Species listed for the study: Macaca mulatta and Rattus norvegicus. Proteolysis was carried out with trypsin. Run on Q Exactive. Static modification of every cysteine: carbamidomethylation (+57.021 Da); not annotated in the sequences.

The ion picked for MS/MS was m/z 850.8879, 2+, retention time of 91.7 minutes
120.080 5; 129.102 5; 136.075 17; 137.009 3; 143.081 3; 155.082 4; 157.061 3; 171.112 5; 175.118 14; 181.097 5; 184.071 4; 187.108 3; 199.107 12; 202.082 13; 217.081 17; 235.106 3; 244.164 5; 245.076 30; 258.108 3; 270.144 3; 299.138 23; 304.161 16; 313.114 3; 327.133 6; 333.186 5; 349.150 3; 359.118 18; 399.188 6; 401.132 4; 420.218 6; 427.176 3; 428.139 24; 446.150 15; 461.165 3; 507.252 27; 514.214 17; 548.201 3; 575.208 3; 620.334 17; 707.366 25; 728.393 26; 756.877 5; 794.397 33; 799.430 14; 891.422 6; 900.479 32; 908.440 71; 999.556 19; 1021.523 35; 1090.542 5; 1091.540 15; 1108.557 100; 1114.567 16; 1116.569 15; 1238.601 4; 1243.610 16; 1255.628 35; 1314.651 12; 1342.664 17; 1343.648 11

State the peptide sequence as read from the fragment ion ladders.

At charge 2+, a precursor m/z of 850.8879 gives a neutral mass of 1699.761 Da.

y series (read from the C-terminus; start 19.018, water plus a proton):
y1 175.118: +156.100 = R
y3 333.186: +158.068 = a gap that fits A + S, or G + T (order open)
y4 420.218: +87.032 = S
y5 507.252: +87.034 = S
y6 620.334: +113.082 = L/I
y7 707.366: +87.032 = S
y8 794.397: +87.031 = S
y9 908.440: +114.043 = N
y10 1021.523: +113.083 = L/I
y11 1108.557: +87.034 = S
y12 1255.628: +147.071 = F
y13 1342.664: +87.036 = S
Delta mass, final y ion to intact peptide (MH+): 358.10 = residues not identified by this step

For the b series, read from the N-terminus and start from a proton (1.007):
b2 245.076: +244.069 = a gap that fits D + E, or M(+15.99) + P (order open)
b3 359.118: +114.042 = N
b4 446.150: +87.032 = S

The steps fix (244.069 Da)NSFSLNSSLSS(158.068 Da)R, where a mass stands for residues that they leave open. Each L may be isoleucine.

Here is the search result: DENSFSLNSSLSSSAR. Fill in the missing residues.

The gap of 244.069 is DE, calculated 244.070.
The gap of 158.068 is SA, calculated 158.069.
Whole peptide: calculated 1699.765 Da, measured 1699.761.

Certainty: 0.99
Annotation: imm. F = 120.080, y1 = 175.118, NS-H2O internal = 184.071, NS internal = 202.082, a2 = 217.081, SF internal = 235.106, b2 = 245.076, y3 = 333.186, NSF internal = 349.150, b3 = 359.118, y4 = 420.218, b4-H2O = 428.139, b4 = 446.150, y5 = 507.252, b5-H2O = 575.208, y6 = 620.334, y7 = 707.366, y8 = 794.397, y9-NH3 = 891.422, y9 = 908.440, y10 = 1021.523, y11-H2O = 1090.542, y11 = 1108.557, y12-NH3 = 1238.601, y12 = 1255.628, y13 = 1342.664
Apparently also in the isolation window: STPTAEDVTAPLVDER/2 at m/z 850.92, with y2 = 304.161, y6 = 728.393, y7 = 799.430, y8 = 900.479, y10 = 1114.567, y11 = 1243.610, y12 = 1314.651